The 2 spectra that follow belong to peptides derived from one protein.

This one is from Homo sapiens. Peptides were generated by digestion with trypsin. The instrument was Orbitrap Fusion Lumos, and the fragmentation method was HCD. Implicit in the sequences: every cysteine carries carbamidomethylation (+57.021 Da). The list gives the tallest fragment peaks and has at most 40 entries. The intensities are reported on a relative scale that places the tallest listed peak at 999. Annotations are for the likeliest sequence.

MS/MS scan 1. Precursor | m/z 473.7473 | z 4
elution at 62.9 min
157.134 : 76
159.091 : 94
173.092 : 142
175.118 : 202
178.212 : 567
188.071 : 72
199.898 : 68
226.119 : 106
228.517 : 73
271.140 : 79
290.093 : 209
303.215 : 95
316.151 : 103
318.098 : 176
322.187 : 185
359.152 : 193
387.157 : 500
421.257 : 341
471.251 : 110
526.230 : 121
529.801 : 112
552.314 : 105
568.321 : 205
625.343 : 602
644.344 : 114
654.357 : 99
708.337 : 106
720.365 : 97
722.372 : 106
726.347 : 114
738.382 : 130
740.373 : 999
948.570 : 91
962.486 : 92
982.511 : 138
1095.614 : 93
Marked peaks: 173.092 b2, 175.118 y1, 226.119 b3-H2O, 316.151 int(TDV), 322.187 y2, 421.257 y3, 568.321 y4, 625.343 y5, 722.372 y6-H2O, 740.373 y6, 982.511 y7, 1095.614 y8
Hits:
#1 ATATHTDVLK[+114.0429]DGFVFR (0.99)

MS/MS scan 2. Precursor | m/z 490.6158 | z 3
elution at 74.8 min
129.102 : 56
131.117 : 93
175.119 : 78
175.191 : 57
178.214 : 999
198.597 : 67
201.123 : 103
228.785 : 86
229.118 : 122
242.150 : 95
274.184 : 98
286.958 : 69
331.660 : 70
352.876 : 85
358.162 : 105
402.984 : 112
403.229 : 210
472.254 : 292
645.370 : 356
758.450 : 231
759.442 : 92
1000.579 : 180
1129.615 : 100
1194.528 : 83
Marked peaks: 175.119 y1, 242.150 b2, 274.184 y2, 358.162 int(VEE), 403.229 y3, 645.370 y4, 758.450 y5, 1000.579 y7, 1129.615 y8
Hits:
#1 LQVEELLK[+114.0429]EVR (0.99)

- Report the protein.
  Nucleolar protein 6 (NOL6, Q9H6R4).

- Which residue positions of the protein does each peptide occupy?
  LQVEELLKEVR (86-96), ATATHTDVLKDGFVFR (779-794).

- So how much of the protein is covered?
  Sequence coverage is 2% (27 of 1146 residues).